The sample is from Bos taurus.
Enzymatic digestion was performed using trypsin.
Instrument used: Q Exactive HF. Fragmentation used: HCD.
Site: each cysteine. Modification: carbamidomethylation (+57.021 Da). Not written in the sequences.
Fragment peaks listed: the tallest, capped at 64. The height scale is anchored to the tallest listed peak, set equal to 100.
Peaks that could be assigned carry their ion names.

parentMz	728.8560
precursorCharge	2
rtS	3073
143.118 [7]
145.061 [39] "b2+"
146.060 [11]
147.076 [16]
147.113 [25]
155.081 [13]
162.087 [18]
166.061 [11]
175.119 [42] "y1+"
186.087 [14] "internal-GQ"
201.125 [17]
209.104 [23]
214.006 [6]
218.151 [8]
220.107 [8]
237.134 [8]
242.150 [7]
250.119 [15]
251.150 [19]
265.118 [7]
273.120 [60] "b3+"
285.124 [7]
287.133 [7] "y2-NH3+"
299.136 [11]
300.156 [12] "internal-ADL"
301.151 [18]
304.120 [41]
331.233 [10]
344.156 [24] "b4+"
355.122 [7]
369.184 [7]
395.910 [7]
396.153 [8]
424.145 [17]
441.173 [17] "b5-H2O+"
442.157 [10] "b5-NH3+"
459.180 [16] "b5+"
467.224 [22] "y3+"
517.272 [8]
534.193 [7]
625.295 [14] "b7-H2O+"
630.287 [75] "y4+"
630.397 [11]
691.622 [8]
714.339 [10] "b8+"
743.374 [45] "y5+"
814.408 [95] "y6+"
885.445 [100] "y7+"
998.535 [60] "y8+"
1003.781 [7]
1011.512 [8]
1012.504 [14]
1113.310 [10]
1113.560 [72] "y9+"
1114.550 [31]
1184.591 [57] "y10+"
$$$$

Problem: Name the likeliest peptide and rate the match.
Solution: SGQADLAAIYYER
ID confidence: 99%

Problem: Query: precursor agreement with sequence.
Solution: theoretical_mz=728.8570; error=-1.3 ppm.

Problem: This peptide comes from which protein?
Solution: Glycerophosphocholine choline phosphodiesterase ENPP6 (ENPP6, F1N5C8), residues 179 to 191.